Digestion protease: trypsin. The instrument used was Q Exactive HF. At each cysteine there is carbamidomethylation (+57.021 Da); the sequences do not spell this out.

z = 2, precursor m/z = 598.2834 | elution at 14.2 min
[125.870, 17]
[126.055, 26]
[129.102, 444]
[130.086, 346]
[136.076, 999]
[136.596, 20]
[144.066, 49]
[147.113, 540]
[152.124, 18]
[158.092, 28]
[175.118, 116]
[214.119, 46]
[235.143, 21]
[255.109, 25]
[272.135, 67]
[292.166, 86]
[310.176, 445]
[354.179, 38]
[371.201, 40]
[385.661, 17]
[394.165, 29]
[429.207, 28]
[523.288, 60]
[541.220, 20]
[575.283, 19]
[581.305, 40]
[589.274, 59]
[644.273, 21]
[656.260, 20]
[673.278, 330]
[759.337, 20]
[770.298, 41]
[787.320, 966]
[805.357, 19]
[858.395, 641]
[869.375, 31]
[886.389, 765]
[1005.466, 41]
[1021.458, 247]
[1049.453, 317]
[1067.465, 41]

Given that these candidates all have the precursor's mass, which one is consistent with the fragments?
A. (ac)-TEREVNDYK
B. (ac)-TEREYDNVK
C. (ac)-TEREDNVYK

Option C, (ac)-TEREDNVYK. Counting the matched b and y ions gives 6 for A, 4 for B and 10 for C.

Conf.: secure
Assigned peaks:
y1: 147.113
y2: 310.176
y4: 523.288
b1: 144.066
b3: 429.207
b5: 673.278
b6: 787.320
b6 2+: 394.165
b7: 886.389
b8: 1049.453
y1-H2O: 129.102
y1-NH3: 130.086
y2-H2O: 292.166
b4-NH3: 541.220
b6-NH3: 770.298
a7: 858.395
a8: 1021.458
precursor-H2O 2+: 589.274
internal NV: 214.119
imm. Y: 136.076